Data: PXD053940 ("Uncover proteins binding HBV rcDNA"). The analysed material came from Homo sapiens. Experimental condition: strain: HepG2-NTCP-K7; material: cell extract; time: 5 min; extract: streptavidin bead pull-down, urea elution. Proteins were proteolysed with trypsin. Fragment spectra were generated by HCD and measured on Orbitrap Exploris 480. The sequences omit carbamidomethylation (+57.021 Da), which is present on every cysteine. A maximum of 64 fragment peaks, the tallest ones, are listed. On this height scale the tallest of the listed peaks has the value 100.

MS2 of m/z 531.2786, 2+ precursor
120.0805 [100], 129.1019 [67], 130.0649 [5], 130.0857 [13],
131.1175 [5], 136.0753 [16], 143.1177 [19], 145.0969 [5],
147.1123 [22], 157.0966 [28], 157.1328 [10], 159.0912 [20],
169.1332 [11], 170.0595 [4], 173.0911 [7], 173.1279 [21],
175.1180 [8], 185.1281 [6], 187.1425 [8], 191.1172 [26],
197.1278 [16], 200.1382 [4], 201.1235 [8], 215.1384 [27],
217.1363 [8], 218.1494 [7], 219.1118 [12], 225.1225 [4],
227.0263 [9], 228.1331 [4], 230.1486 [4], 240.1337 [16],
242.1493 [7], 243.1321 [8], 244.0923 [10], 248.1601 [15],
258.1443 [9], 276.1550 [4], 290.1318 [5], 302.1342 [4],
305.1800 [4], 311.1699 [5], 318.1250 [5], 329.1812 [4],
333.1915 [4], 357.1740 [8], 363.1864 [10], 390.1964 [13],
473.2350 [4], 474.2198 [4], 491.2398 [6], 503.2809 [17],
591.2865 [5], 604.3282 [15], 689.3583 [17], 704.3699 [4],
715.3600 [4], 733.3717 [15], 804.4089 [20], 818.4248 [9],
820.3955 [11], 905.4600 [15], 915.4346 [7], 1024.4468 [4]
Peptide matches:
* [+43.0058]-LTAELQDTK - 90%
PTMs: carbamylation on the N-terminus; Chemical formula: C44H76N12O18; Calculated mass: 1060.5401 Da; Intensity explained: 37%; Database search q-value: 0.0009; From protein: Unconventional myosin-XVIIIa (MYO18A, Q92614); Protein positions: 1435-1443; Neutral mass: 1060.543 Da; Order not fixed by the main ion series: none
Annotation: {"129.1019": "a1", "130.0857": "y1-NH3", "147.1123": "y1", "157.0966": "b1", "230.1486": "a2", "240.1337": "b2-H2O", "248.1601": "y2", "258.1443": "b2", "302.1342": "internal-TAE", "311.1699": "b3-H2O", "329.1812": "b3", "357.1740": "internal-LQD", "363.1864": "y3", "473.2350": "y4-H2O", "474.2198": "y4-NH3", "491.2398": "y4", "604.3282": "y5", "715.3600": "y6-H2O", "733.3717": "y6", "804.4089": "y7", "905.4600": "y8", "915.4346": "b8"}